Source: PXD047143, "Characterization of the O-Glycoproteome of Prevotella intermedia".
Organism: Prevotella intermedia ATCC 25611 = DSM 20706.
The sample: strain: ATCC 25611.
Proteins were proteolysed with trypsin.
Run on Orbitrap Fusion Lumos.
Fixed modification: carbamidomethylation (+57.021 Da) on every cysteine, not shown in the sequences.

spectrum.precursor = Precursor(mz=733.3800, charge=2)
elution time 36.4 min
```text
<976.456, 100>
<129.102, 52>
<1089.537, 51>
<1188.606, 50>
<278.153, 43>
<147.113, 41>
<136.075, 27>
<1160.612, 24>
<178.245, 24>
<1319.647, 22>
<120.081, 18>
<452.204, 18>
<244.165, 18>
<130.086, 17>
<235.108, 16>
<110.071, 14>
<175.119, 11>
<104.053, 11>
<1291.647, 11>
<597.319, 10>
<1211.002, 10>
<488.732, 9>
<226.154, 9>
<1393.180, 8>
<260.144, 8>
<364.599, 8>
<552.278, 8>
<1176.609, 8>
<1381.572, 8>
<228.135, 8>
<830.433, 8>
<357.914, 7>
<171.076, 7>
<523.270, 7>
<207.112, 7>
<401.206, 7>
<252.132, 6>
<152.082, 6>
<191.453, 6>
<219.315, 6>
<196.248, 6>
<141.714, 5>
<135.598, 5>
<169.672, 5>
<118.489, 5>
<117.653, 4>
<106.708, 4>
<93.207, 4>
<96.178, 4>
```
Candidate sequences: no confident match
Neutral mass: 1464.745 Da